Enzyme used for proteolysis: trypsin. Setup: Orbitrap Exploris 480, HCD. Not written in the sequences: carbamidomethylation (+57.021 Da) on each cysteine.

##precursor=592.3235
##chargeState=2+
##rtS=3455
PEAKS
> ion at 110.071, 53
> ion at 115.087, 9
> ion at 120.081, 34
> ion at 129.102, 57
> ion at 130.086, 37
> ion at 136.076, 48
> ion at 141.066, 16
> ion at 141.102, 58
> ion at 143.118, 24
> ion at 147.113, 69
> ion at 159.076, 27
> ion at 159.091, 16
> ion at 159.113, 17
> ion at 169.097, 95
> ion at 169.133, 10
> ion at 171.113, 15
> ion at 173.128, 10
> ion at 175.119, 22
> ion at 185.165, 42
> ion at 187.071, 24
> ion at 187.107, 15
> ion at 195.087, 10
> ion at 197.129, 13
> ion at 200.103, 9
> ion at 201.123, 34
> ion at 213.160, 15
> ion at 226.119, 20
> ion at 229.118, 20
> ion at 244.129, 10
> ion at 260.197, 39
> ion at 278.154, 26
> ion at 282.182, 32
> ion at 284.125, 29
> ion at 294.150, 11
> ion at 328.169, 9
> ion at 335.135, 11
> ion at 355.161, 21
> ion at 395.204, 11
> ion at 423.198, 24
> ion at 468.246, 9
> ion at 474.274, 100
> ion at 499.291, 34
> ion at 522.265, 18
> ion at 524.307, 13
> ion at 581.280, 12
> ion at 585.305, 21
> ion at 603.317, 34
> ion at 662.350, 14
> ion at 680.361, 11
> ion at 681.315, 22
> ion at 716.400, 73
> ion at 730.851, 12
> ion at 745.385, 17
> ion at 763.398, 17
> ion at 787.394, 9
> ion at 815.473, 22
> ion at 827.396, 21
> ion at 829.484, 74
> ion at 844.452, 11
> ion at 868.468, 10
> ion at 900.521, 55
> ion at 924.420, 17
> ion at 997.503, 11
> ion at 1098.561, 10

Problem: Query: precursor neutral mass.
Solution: Computed: 1182.632 Da. Method: (m/z − 1.00728) × 2.

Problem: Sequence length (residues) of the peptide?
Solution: 11 residues.

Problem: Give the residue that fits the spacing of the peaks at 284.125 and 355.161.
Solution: The spacing comes out at 71.036. That corresponds to alanine (A), residue mass 71.037.

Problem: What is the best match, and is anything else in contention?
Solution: ADPAIIEPVMK - 99%

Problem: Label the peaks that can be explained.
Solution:
- 129.10: y1-H2O
- 130.09: y1-NH3
- 147.11: y1
- 159.08: a2
- 187.07: b2
- 278.15: y2
- 282.18: internal PAI
- 284.13: b3
- 328.17: internal PVM
- 355.16: b4
- 468.25: b5
- 474.27: y4
- 499.29: y9++
- 524.31: internal PAIIE
- 585.31: y5-H2O
- 603.32: y5
- 716.40: y6
- 829.48: y7
- 900.52: y8

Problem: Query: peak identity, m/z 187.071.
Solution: m/z 187.071 is b2: the first 2 residues (AD), charge 1+.